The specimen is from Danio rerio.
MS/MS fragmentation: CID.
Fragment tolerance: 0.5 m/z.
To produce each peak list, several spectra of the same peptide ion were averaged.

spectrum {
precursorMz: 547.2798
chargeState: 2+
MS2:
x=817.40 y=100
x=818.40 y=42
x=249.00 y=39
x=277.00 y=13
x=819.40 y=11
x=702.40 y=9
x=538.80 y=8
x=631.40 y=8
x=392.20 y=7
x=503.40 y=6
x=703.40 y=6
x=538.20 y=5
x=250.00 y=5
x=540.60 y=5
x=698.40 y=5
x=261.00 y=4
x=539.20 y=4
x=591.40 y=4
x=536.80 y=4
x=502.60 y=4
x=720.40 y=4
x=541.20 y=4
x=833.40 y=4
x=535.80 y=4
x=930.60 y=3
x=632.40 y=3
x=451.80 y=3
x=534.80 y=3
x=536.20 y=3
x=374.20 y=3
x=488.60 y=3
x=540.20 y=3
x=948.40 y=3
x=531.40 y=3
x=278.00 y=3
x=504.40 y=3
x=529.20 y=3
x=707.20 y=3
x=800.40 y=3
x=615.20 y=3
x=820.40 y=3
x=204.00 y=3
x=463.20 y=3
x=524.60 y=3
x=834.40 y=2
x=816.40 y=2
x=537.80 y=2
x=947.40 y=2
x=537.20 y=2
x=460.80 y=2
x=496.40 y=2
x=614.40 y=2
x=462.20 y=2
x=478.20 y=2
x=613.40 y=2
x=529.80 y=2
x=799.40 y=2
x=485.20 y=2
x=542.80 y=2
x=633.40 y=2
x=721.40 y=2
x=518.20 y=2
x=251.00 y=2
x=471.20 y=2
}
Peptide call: YIDAQELNK (confidence 99%)
Elemental formula: C48H76N12O17
Calculated mass: 1092.5451 Da
Intensity explained: 65%
Fragment ions:
mz,ion
249.00,a2
277.00,b2
392.20,b3
463.20,b4
485.20,y4-H2O
503.40,y4
504.40,y4 13C
591.40,b5
613.40,y5-H2O
631.40,y5
632.40,y5 13C
702.40,y6
720.40,b6
721.40,b6 13C
799.40,y7-H2O
800.40,y7-NH3
816.40,b7-NH3
817.40,y7
818.40,y7 13C
833.40,b7
834.40,b7 13C
947.40,b8